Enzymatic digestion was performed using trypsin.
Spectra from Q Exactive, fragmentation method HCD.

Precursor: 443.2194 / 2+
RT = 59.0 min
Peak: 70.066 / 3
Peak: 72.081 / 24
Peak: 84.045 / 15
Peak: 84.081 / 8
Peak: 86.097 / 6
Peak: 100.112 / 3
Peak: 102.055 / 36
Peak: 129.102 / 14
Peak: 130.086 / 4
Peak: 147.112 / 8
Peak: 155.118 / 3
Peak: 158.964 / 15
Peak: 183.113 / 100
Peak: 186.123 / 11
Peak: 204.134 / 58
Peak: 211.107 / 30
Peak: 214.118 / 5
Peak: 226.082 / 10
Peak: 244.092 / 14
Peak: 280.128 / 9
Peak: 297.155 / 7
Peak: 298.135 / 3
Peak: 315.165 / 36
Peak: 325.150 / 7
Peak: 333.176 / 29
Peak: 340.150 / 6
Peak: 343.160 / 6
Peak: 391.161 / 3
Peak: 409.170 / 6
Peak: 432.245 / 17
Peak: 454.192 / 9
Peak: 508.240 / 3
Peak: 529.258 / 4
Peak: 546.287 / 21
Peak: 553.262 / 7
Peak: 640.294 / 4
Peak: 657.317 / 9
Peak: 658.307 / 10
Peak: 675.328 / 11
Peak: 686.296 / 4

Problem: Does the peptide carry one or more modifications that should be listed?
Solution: The answer is yes: cyclisation to pyroglutamate on the N-terminus.

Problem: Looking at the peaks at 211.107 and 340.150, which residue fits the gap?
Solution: The peaks are 129.043 apart, matching glutamate (E) with residue mass 129.043.

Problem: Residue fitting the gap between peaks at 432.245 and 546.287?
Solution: The observed gap, 114.042, agrees with the residue mass of asparagine (N), 114.043.

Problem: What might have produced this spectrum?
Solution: (pyro)-QVENVEGK
Confidence in the match: very strong, 99%

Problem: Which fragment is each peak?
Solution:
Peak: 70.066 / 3 ?
Peak: 72.081 / 24 imm V
Peak: 84.045 / 15 a1
Peak: 84.081 / 8 imm K-NH3
Peak: 86.097 / 6 ?
Peak: 100.112 / 3 ?
Peak: 102.055 / 36 imm E
Peak: 129.102 / 14 y1-H2O
Peak: 130.086 / 4 y1-NH3
Peak: 147.112 / 8 y1
Peak: 155.118 / 3 ?
Peak: 158.964 / 15 ?
Peak: 183.113 / 100 a2
Peak: 186.123 / 11 y2-H2O
Peak: 204.134 / 58 y2
Peak: 211.107 / 30 b2
Peak: 214.118 / 5 internal NV
Peak: 226.082 / 10 internal EN-H2O
Peak: 244.092 / 14 internal EN
Peak: 280.128 / 9 ?
Peak: 297.155 / 7 ?
Peak: 298.135 / 3 ?
Peak: 315.165 / 36 y3-H2O
Peak: 325.150 / 7 internal VEN-H2O
Peak: 333.176 / 29 y3
Peak: 340.150 / 6 b3
Peak: 343.160 / 6 internal VEN
Peak: 391.161 / 3 ?
Peak: 409.170 / 6 ?
Peak: 432.245 / 17 y4
Peak: 454.192 / 9 b4
Peak: 508.240 / 3 ?
Peak: 529.258 / 4 y5-NH3
Peak: 546.287 / 21 y5
Peak: 553.262 / 7 b5
Peak: 640.294 / 4 ?
Peak: 657.317 / 9 y6-H2O
Peak: 658.307 / 10 y6-NH3
Peak: 675.328 / 11 y6
Peak: 686.296 / 4 ?

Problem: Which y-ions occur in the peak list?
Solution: y1, y2, y3, y4, y5 and y6.

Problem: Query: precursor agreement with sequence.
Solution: The error is +0.3 ppm, given a calculated m/z of 443.2193.

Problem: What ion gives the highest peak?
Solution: The ion a2 gives the peak at m/z 183.113; it corresponds to the first 2 residues (QV), charge 1+, minus CO.